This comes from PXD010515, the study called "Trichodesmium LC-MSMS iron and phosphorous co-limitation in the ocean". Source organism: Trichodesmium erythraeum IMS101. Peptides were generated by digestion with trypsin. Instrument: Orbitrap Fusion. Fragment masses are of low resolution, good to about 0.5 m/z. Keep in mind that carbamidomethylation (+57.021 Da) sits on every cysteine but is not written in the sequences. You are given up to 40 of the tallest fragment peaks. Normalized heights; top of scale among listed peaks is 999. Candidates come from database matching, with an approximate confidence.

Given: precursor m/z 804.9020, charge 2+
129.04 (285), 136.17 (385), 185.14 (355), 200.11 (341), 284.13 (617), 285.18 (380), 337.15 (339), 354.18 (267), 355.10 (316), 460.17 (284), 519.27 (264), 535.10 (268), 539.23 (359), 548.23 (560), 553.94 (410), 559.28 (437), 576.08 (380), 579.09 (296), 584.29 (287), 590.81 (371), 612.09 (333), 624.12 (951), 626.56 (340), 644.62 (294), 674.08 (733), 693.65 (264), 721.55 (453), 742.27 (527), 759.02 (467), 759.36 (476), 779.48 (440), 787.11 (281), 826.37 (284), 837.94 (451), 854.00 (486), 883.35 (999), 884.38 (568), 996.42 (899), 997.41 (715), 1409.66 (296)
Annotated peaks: 136.17 = Imm-Y | 200.11 = b2 | 284.13 = b3-NH3 | 354.18 = b4-H2O | 355.10 = b4-NH3 | 548.23 = y6 | 826.37 = y8 | 883.35 = y9 | 884.38 = y9 isotope | 996.42 = y10 | 997.41 = y10 isotope | 1409.66 = y14
Proposed peptides: {"QATAQLLGYDSGTAGR": 0.90}
Modified residues: none
Molecular formula: C67H109N21O25
Error: -0.6 ppm
Backbone bonds with an ion: 5 of 15
Organism: Trichodesmium erythraeum